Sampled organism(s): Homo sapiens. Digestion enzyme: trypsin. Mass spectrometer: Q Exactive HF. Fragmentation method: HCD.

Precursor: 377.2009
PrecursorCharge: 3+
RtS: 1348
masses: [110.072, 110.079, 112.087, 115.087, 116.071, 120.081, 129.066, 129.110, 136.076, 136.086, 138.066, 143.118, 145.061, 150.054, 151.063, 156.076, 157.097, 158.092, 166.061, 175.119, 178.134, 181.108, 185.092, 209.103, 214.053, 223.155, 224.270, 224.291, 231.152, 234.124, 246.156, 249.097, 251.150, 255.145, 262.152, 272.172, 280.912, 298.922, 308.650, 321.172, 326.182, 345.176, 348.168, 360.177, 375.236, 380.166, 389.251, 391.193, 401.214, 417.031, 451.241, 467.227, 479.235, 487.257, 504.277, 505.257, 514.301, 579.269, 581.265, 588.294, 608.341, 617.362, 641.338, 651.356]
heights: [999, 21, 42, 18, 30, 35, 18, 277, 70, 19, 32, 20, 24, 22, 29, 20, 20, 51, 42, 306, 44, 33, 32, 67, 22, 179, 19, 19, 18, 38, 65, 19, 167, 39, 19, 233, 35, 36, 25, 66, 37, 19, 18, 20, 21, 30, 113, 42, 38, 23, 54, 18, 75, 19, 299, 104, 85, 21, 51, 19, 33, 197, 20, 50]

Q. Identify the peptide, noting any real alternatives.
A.
  HAGGGVHIEPR (prob. 99%)

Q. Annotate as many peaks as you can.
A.
ion	m/z
y1	175.119
y2	272.172
y3	401.214
y4	514.301
y5	651.356
y5++	326.182
b2	209.103
b5	380.166
b6	479.235
b7++	308.650
y1-NH3	158.092
y2-NH3	255.145
a2	181.108
a6	451.241
int AG	129.066
int GV	157.097
int HI-CO	223.155
int HI	251.150
immonium H	110.072
immonium R-NH3	112.087

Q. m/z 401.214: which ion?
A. That's y3 at m/z 401.214, in other words the last 3 residues (EPR), charge 1+.

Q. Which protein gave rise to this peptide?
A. NADH dehydrogenase [ubiquinone] 1 beta subcomplex subunit 2, mitochondrial (NDUFB2, O95178), residues 33 to 43.